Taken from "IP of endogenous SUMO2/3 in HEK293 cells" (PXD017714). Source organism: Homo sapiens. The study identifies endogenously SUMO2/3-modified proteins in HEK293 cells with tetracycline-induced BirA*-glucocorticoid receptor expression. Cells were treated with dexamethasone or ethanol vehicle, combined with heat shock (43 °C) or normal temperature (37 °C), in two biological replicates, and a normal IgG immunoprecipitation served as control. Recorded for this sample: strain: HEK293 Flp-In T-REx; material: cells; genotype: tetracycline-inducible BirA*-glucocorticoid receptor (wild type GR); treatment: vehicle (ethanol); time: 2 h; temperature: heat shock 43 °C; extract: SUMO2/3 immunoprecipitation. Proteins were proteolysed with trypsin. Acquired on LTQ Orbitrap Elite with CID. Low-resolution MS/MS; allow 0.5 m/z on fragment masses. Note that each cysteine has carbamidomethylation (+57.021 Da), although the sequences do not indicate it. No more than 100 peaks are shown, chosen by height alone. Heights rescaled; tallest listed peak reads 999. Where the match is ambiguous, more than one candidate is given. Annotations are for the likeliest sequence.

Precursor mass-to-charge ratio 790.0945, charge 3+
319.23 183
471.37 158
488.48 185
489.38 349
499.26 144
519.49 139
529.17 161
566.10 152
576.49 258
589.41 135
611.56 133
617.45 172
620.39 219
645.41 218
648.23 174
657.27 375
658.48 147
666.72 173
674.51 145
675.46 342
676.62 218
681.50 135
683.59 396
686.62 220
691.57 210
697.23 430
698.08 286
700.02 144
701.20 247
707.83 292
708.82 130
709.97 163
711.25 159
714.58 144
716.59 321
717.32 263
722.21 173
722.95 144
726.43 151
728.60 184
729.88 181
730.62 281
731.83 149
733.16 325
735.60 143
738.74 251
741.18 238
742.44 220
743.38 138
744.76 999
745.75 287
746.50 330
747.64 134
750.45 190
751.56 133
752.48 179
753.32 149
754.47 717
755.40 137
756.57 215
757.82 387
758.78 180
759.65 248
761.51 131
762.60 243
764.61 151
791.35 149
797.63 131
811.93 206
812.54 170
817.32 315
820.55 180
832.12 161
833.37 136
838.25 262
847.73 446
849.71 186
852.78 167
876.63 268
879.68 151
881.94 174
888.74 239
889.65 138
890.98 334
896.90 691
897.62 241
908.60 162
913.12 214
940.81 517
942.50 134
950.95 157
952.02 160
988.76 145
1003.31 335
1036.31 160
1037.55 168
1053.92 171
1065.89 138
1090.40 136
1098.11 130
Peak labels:
319.23,y_3
489.38,y_5
576.49,y_6
675.46,y_7
746.50,y_8
817.32,y_9
683.59,y_15(2+)
890.98,y_19(2+)
1036.31,y_22(2+)
589.41,b_6
741.18,b_15(2+)
847.73,b_18(2+)
896.90,b_19(2+)
940.81,b_20(2+)
747.64,y_8 isotope
Top hit: ALLGSM(ox)PGLM(ox)PPGLLAAAVSGLGSR (99%)
PTMs: oxidation on M6 and oxidation on M10; Calculated monoisotopic mass: 2367.2654 Da; Precursor error: -1.6 ppm; Matched intensity: 21%; Protein match: Interferon regulatory factor 2-binding protein 1 (IRF2BP1, Q8IU81); Species: Homo sapiens; Precursor neutral mass: 2367.262 Da; Order not fixed by the main ion series: A1-L3, G4-M6, P7-M10, P11-L15, G21-L22, G23-R25